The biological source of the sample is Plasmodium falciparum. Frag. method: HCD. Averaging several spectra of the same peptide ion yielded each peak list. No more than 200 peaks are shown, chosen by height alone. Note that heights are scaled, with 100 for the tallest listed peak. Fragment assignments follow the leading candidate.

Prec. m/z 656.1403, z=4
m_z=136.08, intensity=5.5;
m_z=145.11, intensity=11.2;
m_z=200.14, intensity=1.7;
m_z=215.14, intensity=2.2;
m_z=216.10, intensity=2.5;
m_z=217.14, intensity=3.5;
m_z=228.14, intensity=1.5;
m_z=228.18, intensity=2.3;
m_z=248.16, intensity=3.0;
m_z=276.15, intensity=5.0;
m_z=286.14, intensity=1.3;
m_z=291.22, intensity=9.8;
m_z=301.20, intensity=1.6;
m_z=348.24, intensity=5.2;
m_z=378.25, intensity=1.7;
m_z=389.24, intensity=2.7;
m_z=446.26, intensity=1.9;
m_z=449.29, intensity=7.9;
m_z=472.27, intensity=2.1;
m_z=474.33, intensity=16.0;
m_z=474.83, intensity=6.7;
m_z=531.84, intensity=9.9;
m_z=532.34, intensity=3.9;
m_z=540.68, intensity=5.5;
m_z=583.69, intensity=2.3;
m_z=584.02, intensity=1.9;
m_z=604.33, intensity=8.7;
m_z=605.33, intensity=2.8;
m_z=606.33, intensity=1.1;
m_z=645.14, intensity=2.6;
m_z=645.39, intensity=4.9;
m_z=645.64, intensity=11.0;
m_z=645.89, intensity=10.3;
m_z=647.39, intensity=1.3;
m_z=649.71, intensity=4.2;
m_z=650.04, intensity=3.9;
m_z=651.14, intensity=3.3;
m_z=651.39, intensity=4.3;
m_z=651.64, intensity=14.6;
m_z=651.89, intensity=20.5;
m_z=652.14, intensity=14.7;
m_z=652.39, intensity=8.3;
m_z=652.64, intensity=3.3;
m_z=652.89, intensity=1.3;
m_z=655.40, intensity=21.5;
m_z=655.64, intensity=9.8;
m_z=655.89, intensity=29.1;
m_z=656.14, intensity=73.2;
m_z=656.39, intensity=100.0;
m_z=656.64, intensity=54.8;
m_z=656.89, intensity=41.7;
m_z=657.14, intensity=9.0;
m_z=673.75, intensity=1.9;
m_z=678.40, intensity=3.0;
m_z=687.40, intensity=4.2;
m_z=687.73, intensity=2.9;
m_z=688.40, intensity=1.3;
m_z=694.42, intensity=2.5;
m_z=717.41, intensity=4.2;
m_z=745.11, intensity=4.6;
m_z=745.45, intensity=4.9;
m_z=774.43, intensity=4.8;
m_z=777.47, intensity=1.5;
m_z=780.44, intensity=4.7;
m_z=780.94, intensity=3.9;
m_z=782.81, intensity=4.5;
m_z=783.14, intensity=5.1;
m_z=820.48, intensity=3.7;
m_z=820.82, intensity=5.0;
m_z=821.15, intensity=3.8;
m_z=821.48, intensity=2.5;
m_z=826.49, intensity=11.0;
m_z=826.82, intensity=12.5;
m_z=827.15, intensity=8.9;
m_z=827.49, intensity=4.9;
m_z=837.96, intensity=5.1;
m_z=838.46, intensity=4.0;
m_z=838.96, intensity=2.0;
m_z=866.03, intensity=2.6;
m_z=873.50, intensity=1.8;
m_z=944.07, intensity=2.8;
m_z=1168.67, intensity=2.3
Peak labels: y1 (291.22) | y2 (348.24) | y3 (449.29) | y6²⁺ (474.33) | y7²⁺ (531.84) | y11³⁺ (540.68) | y12³⁺ (583.69) | y17³⁺ (745.11) | y18³⁺ (782.81) | b1 (276.15) | b2 (389.24) | b4 (604.33) | b5 (717.41) | b6 (774.43) | b7 (873.50) | b10²⁺ (694.42) | b12²⁺ (780.44) | b13²⁺ (837.96) | b14³⁺ (649.71) | b15³⁺ (687.40) | y12-H2O²⁺ (866.03) | y14-H2O²⁺ (944.07) | b3-H2O (472.27) | a1 (248.16) | precursor-H2O⁴⁺ (651.64) | precursor-NH3⁴⁺ (651.89) | precursor⁴⁺ (656.14) | int NI-CO (200.14) | int LT (215.14) | int TN (216.10) | int NI (228.14) | int GVE (286.14) | cleaved tag (145.11) | y6²⁺ M+1 (474.83) | y7²⁺ M+1 (532.34) | y12³⁺ M+1 (584.02) | b4 M+1 (605.33) | b4 M+2 (606.33) | b14³⁺ M+1 (650.04) | precursor-NH3⁴⁺ M+1 (652.14) | precursor-NH3⁴⁺ M+2 (652.39) | precursor-NH3⁴⁺ M+3 (652.64) | precursor⁴⁺ M+1 (656.39) | precursor⁴⁺ M+2 (656.64) | precursor⁴⁺ M+3 (656.89) | b15³⁺ M+1 (687.73) | y17³⁺ M+1 (745.45) | b12²⁺ M+1 (780.94) | y18³⁺ M+1 (783.14) | b13²⁺ M+1 (838.46) | b13²⁺ M+2 (838.96)
Best candidate: [iTRAQ4plex]-MLTNIGVELK[iTRAQ4plex]GDDK[iTRAQ4plex]LLTGK[iTRAQ4plex]
Estimated confidence: near certain
PTMs: an iTRAQ 4-plex tag on the N-terminus, an iTRAQ 4-plex tag on K10, an iTRAQ 4-plex tag on K14 and an iTRAQ 4-plex tag on K19
Formula: C105[13C]12H205N27[15N]4O33S
Matched intensity: 73%
Cleavages seen: 15 of 18